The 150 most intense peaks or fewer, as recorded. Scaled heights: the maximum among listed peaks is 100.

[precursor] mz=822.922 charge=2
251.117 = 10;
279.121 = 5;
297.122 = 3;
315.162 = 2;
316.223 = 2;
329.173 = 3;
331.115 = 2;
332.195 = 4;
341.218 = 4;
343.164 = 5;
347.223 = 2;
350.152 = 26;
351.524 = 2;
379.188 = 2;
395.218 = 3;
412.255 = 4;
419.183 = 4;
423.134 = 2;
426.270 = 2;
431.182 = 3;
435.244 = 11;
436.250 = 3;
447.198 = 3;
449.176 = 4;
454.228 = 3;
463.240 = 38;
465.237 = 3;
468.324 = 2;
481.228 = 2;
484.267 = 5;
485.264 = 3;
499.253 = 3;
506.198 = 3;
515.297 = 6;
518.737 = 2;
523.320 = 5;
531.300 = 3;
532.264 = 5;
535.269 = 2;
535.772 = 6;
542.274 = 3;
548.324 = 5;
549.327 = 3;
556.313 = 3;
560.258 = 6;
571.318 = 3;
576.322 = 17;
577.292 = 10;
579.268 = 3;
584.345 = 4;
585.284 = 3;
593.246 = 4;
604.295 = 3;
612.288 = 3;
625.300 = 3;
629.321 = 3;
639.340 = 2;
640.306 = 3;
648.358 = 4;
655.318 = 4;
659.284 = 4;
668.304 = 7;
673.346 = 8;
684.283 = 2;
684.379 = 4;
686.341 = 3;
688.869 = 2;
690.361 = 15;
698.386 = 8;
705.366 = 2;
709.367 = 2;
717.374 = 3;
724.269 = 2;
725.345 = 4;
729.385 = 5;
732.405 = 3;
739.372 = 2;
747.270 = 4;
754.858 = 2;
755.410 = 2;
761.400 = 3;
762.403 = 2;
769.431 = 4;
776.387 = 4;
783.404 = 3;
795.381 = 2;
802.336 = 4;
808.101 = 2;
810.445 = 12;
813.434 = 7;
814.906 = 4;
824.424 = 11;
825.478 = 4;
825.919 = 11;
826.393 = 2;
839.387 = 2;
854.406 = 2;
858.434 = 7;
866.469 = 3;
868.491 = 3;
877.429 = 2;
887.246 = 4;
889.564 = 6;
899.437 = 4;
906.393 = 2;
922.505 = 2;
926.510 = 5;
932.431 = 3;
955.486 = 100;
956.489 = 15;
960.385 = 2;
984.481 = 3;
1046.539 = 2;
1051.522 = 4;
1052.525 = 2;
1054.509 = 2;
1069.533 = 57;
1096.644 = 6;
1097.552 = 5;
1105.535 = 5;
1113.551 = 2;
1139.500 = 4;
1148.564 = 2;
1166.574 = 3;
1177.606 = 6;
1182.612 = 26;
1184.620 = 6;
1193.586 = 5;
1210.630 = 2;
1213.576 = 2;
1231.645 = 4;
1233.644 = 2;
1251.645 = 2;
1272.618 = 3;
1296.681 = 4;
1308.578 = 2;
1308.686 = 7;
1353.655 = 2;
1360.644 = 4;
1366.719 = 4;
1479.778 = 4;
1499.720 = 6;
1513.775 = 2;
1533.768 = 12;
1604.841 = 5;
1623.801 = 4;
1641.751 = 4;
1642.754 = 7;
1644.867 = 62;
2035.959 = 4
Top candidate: FMALINPETNPELR (secure, 99%)
Modified residues: none
Matched intensity: 43%
Bonds covered: 7 of 13
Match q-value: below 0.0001
Protein's organism: Flavobacterium johnsoniae
Stretches of unproven order: F1-M2, T9-R14
Assignments: y_8 (955.486), y_9 (1069.533), b_4 (463.240), y_10 (1182.612), b_3 (350.152), b_5 (576.322), b_6 (690.361), y_8 iso1 (956.489), a_4 (435.244), a_2 (251.117), b_6-NH3 (673.346), y_7 (858.434), b_2 (279.121), y_6 (729.385), a_5 (548.324), y_11 2+ (648.358), y_13-H2O (1479.778), y_9-H2O (1051.522), ALIN internal (412.255), LIN internal (341.218), y_12 (1366.719), b_8-NH3 (899.437), INPE internal (454.228), a_5 iso1 (549.327), a_4 iso1 (436.250), b_10-H2O (1113.551), y_9 2+ (535.269), y_11-H2O 2+ (639.340), y_9-H2O iso1 (1052.525)

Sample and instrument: Taxonomy: Flavobacterium johnsoniae. Proteins were digested with trypsin. Recorded on timsTOF Pro.